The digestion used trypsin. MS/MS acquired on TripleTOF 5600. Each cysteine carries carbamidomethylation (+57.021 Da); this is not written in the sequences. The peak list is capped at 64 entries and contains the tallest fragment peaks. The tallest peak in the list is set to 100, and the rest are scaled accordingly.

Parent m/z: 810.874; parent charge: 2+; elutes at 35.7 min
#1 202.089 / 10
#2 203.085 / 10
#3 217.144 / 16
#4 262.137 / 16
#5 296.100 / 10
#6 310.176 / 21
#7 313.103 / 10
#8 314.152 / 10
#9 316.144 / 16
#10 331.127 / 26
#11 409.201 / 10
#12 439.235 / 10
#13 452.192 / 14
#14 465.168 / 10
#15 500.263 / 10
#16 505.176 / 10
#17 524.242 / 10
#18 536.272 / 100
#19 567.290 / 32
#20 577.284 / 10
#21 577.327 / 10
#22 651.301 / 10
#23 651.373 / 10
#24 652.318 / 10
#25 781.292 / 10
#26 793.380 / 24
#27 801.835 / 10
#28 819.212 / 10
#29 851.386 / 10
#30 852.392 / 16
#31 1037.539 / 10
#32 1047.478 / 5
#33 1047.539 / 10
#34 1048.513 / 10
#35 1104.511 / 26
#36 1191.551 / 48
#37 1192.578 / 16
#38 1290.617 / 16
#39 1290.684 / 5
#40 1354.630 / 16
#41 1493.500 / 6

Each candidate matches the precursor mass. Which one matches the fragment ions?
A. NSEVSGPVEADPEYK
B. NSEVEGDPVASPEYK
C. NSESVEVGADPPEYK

A = NSEVSGPVEADPEYK. Per candidate, the matched b and y ions number 8 for A, 5 for B and 5 for C.

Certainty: near certain, 99%
Interpreted peaks:
- y2, 310.176
- b3, 331.127
- y4, 536.272
- y5, 651.301
- y7, 851.386
- y10, 1104.511
- y11, 1191.551
- y12, 1290.617